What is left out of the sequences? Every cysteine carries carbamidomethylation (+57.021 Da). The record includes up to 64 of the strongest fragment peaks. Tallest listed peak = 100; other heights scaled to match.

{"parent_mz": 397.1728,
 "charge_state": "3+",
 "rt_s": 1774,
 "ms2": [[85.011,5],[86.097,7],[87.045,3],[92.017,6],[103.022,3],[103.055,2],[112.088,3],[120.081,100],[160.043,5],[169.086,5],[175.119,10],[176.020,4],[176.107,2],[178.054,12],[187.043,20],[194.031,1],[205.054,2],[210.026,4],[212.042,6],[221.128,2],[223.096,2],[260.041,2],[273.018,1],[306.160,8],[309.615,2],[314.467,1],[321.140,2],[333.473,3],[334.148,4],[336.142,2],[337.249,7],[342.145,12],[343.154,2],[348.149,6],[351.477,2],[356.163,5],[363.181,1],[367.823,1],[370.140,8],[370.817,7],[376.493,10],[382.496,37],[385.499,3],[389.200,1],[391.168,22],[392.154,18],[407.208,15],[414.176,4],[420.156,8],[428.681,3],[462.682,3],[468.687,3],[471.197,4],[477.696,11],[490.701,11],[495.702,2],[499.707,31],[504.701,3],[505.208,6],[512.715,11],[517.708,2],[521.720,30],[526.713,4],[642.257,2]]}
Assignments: y1 +R = 175.119; y2 +M = 306.160; y3 +T = 407.208; y7^2 = 414.176; y8^2 +N = 471.197; y8^3 = 314.467; y9^2 +T = 521.720; y9^3 = 348.149; y3-18 = 389.200; y8-17^2 = 462.682; y9-18^2 = 512.715; a2 = 221.128; p-18^3 = 391.168; imm. L/I = 86.097; imm. R-17 = 112.088; imm. F = 120.081
Interpretation: FTNIGPDTMR and a calcium ion in place of two protons (+37.947 Da), position not fixed by the fragments (very likely)
Protein match: Fibronectin (FN1, P02751)
Location: 1366-1375
Precursor neutral mass: 1188.497 Da

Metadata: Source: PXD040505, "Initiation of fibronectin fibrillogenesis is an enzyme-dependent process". Sampled organism(s): Homo sapiens. The proteins had been digested by trypsin. Fragmented using HCD.